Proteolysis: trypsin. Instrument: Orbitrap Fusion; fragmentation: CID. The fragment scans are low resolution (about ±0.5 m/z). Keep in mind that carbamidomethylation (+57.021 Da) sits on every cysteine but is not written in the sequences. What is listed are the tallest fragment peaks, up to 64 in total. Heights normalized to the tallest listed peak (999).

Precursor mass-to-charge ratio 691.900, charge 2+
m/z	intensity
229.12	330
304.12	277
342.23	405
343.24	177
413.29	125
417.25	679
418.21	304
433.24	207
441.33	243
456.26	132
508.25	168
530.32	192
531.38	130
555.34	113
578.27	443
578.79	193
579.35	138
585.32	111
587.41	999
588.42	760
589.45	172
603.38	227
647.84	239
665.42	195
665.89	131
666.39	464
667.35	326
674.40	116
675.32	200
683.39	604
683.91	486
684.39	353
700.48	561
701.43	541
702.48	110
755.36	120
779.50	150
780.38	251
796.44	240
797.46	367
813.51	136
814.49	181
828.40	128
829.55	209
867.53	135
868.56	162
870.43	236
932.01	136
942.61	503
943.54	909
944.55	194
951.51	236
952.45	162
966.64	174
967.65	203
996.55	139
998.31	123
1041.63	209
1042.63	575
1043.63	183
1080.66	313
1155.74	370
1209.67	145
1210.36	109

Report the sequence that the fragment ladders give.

Precursor m/z = 691.900, charge = 2+, neutral mass = 1381.785 Da.

y ions, from the C-terminus, starting at water plus a proton (19.018):
y2 304.12: +285.10 = a gap consistent with E + R, or V + W
y3 417.25: +113.13 = L/I
y4 530.32: +113.07 = L/I
y5 587.41: +57.09 = G
y6 700.48: +113.07 = L/I
y7 828.40: +127.92 = K/Q
y8 942.61: +114.21 = N
y9 1041.63: +99.02 = V
Final y -> MH+: 341.16 = a gap of unknown composition

b series, N-terminal end first, starting from the mass of a proton (1.007):
b2 229.12: +228.11 = a gap consistent with D + L/I, or E + V, or M + P, or N + N
b3 342.23: +113.11 = L/I
b4 441.33: +99.10 = V
b5 555.34: +114.01 = N
b7 796.44: +241.10 = a gap consistent with K/Q + L/I
b9 966.64: +170.20 = a gap consistent with A + V, or G + L/I
From the final b ion to the full peptide (MH+, water subtracted): 398.14 = a gap of unknown composition

So far the sequence reads (228.11 Da)LVN(K/Q)LGLL(285.10 Da), with masses in place of the unread parts. Each L may be isoleucine.

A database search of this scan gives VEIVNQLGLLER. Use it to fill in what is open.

VE weighs 228.111, for the gap of 228.11.
ER weighs 285.144, for the gap of 285.10.
Whole peptide: calculated 1381.793 Da, measured 1381.785.

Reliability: 0.99
Annotated peaks: b2 (229.12) | y2 (304.12) | b3 (342.23) | a4 (413.29) | y3 (417.25) | b4 (441.33) | y4 (530.32) | b5 (555.34) | y5 (587.41) | b6-18 (665.42) | b6-17 (666.39) | y6 (700.48) | b7-17 (779.50) | b7 (796.44) | y7 (828.40) | y8 (942.61) | b9 (966.64) | y9 (1041.63)